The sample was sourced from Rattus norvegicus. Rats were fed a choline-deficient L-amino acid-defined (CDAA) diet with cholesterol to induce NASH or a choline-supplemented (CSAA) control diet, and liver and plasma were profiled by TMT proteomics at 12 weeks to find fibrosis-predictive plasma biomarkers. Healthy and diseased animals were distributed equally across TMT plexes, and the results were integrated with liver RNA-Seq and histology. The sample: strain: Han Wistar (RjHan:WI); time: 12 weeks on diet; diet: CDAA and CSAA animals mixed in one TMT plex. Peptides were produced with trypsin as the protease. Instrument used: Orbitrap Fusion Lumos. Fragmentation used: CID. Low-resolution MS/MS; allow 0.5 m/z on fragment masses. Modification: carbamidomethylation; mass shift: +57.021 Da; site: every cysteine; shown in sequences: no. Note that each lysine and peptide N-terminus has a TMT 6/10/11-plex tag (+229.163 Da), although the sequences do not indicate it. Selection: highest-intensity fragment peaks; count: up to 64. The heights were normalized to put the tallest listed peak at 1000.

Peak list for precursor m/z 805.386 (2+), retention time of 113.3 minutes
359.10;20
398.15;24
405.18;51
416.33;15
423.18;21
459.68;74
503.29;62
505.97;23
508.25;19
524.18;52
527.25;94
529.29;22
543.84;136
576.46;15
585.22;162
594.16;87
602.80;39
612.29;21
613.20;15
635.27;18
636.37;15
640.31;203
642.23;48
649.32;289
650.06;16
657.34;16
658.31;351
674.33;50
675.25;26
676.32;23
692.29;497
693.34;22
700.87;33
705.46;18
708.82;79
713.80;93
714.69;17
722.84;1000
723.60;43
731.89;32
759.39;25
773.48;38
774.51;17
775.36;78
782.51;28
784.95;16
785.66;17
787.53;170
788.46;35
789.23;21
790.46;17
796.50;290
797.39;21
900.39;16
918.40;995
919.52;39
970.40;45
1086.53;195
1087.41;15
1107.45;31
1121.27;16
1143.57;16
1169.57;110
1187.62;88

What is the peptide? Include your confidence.
TTAHYDPATQEF
Estimated confidence: 99%

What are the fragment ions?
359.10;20 ?
398.15;24 ?
405.18;51 y3-H2O+
416.33;15 ?
423.18;21 y3+
459.68;74 ?
503.29;62 b3+
505.97;23 ?
508.25;19 ?
524.18;52 y4+
527.25;94 ?
529.29;22 ?
543.84;136 b8++
576.46;15 ?
585.22;162 ?
594.16;87 ?
602.80;39 ?
612.29;21 a4+
613.20;15 ?
635.27;18 ?
636.37;15 ?
640.31;203 b4+
642.23;48 ?
649.32;289 b10-H2O++
650.06;16 ?
657.34;16 ?
658.31;351 b10++
674.33;50 y6-H2O+
675.25;26 ?
676.32;23 ?
692.29;497 y6+
693.34;22 y6+ M+1
700.87;33 ?
705.46;18 ?
708.82;79 ?
713.80;93 b11-H2O++
714.69;17 ?
722.84;1000 b11++
723.60;43 ?
731.89;32 ?
759.39;25 ?
773.48;38 ?
774.51;17 ?
775.36;78 a5+
782.51;28 ?
784.95;16 ?
785.66;17 ?
787.53;170 ?
788.46;35 ?
789.23;21 ?
790.46;17 ?
796.50;290 p-H2O++
797.39;21 ?
900.39;16 b6-H2O+
918.40;995 b6+
919.52;39 b6+ M+1
970.40;45 y8+
1086.53;195 b8+
1087.41;15 b8+ M+1
1107.45;31 y9+
1121.27;16 ?
1143.57;16 ?
1169.57;110 b9-H2O+
1187.62;88 b9+

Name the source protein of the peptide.
Peroxisomal acyl-coenzyme A oxidase 3 (Acox3, Q63448), residues 172 to 183.

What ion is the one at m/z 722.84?
Identity of m/z 722.84: b11++ - the first 11 residues (TTAHYDPATQE), charge 2+.

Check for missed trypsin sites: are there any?
Missed sites: 0.